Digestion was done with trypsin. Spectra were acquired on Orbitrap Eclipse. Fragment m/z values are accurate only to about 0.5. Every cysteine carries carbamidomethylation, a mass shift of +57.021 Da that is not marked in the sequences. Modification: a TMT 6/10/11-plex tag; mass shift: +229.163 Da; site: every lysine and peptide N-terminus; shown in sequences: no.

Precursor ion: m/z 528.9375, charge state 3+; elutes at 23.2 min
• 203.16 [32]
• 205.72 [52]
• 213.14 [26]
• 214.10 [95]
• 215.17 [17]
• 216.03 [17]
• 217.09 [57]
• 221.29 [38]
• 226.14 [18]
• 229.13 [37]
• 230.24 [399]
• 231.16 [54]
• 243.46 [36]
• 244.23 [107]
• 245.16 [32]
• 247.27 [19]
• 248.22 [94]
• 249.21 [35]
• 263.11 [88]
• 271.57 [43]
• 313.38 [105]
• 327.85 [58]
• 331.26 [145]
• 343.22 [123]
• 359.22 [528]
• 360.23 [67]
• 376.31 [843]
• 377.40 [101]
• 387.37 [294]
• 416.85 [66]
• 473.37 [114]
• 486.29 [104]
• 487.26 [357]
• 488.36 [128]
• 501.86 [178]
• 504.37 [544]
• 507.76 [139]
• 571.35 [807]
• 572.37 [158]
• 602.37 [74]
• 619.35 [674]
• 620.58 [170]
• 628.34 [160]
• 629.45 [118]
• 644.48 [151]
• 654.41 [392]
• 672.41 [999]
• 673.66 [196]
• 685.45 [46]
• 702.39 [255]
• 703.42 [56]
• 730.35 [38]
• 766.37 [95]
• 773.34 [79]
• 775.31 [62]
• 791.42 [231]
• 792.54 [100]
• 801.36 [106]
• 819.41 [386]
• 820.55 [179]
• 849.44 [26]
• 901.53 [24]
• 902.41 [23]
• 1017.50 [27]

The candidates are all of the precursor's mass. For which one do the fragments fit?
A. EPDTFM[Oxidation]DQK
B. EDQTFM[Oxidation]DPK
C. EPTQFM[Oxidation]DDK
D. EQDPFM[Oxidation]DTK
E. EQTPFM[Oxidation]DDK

The answer is A. b and y ions matched: 9 for A, 5 for B, 4 for C, 4 for D and 5 for E.

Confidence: confident
Peak labels: 672.41 [b4], 376.31 [y1], 571.35 [b3], 619.35 [y3], 504.37 [y2], 359.22 [b1], 654.41 [b4-H2O], 819.41 [b5], 820.55 [b5 iso1], 572.37 [b3 iso1], 331.26 [a1], 507.76 [y6²⁺], 486.29 [y2-H2O], 377.40 [y1 iso1], 766.37 [y4], 602.37 [y3-NH3], 360.23 [b1 iso1], 327.85 [b4-H2O²⁺]